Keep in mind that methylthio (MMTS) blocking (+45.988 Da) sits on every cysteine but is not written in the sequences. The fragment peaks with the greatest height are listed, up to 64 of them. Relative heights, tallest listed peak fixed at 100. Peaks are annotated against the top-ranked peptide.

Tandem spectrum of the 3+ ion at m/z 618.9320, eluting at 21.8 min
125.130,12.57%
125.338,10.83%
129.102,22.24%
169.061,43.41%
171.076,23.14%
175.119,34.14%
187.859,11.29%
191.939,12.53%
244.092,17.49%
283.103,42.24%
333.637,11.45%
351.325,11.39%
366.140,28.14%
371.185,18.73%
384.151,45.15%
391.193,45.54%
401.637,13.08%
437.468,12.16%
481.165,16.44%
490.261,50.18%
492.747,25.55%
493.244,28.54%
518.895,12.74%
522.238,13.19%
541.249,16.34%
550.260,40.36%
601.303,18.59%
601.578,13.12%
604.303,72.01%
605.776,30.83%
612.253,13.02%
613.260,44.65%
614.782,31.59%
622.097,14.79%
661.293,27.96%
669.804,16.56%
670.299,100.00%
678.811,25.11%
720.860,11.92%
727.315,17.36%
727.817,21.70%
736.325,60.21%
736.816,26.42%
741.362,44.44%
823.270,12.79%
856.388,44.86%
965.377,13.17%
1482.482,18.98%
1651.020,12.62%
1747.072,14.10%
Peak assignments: 169.061 -> b2+; 175.119 -> y1+; 244.092 -> DQ internal; 283.103 -> b3+; 366.140 -> b4-H2O+; 371.185 -> y6++; 384.151 -> b4+; 391.193 -> y3+; 481.165 -> b5-H2O+; 490.261 -> y4+; 492.747 -> y8++; 493.244 -> y8++ isotope; 541.249 -> y9-H2O++; 550.260 -> y9++; 604.303 -> y5+; 605.776 -> y10-H2O++; 613.260 -> precursor-NH3+++; 614.782 -> y10++; 669.804 -> y11-H2O++; 670.299 -> y11-NH3++; 678.811 -> y11++; 727.315 -> y12-H2O++; 727.817 -> y12-NH3++; 736.325 -> y12++; 741.362 -> y6+; 856.388 -> y7+
Likeliest peptide: (-17.03)-QGNTDQEDKDHNVSER - high
Calculated monoisotopic mass: 1853.7776 Da
Mass error: -1.9 ppm
Share of listed intensity explained: 73%
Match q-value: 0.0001
Precursor neutral mass: 1853.774 Da
Order not shown by the fragments: Q1-G2, S14-E15

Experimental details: The sample derives from Marchantia polymorpha. The digesting enzyme was trypsin. Run on Orbitrap Exploris 480, fragmented with HCD.